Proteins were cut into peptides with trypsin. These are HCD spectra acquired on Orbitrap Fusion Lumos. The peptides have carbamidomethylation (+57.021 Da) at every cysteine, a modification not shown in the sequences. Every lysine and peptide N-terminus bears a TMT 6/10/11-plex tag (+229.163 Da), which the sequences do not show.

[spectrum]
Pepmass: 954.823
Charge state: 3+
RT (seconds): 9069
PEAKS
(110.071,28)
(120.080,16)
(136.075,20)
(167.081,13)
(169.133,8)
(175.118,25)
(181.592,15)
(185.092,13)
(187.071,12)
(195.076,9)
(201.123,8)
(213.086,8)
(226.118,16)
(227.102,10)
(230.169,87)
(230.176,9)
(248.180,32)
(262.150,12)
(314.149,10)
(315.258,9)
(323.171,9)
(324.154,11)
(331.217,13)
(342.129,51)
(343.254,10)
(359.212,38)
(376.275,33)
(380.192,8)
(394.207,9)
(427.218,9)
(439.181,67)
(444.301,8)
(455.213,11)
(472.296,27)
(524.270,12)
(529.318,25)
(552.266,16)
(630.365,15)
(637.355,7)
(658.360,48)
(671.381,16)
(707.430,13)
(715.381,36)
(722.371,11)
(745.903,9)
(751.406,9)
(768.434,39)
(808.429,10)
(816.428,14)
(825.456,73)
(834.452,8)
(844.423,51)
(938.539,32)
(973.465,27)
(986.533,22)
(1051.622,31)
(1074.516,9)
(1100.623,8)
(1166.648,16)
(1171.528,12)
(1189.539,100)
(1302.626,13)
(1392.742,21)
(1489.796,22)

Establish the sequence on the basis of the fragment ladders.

Precursor m/z = 954.823, charge = 3+, neutral mass = 2861.447 Da.

y series, reading in from the C-terminus, initial value water plus a proton (19.018):
y1 175.118: +156.100 = R
y2 262.150: +87.032 = S
y(n) 671.381: +409.231 = a stretch of undetermined residues
y(n) 768.434: +97.053 = P
y(n) 825.456: +57.022 = G
y(n) 938.539: +113.083 = L/I
y(n) 1051.622: +113.083 = L/I
y(n) 1166.648: +115.026 = D
y(n) 1392.742: +226.094 = maybe E + P; order not shown
y(n) 1489.796: +97.054 = P
Whole peptide (MH+) minus the last y ion: 1372.66 = a stretch of undetermined residues

Reading the b ions from the N-terminus, with a proton (1.007) as the start:
b1 359.212: +358.205 = E with the terminal +229.16
b2 472.296: +113.084 = L/I
b3 529.318: +57.022 = G
b4 658.360: +129.042 = E
b5 715.381: +57.021 = G
b6 844.423: +129.042 = E
b7 973.465: +129.042 = E
b8 1074.516: +101.051 = T
b9 1189.539: +115.023 = D
b10 1302.626: +113.087 = L/I

Across the two ladders, b 1302.626 to the complement of y 1489.796: 71.04 = A

These singly charged ions give only part of the sequence: ELGEGEETDLAP[gap 226.094]DLLGP[gap 409.231]SR. Mass does not tell L from I, so L stands for either.

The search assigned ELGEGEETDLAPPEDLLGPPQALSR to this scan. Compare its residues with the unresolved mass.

226.094 Da is PE, whose residues add up to 226.095.
409.231 Da is PQAL, whose residues add up to 409.233.
The peptide's calculated mass is 2861.450 Da.

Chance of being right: 99%
Peak identities: y1 (175.118); int GE (187.071); int LS (201.123); int PQ (226.118); int PE (227.102); tag ion (230.169); y2 (262.150); int PPQ (323.171); int PPE (324.154); a1 (331.217); int PED (342.129); b1 (359.212); int GPPQ (380.192); int PPQA (394.207); int PPED (439.181); a2 (444.301); int PEDL (455.213); b2 (472.296); b3 (529.318); int PPEDL (552.266); a4 (630.365); b4 (658.360); y6 (671.381); b5 (715.381); y7-NH3 (751.406); y7 (768.434); y8-NH3 (808.429); a6 (816.428); y8 (825.456); b6 (844.423); y9 (938.539); b7 (973.465); y10 (1051.622); b8 (1074.516); y11 (1166.648); b9-H2O (1171.528); b9 (1189.539); b10 (1302.626); y13 (1392.742); y14 (1489.796)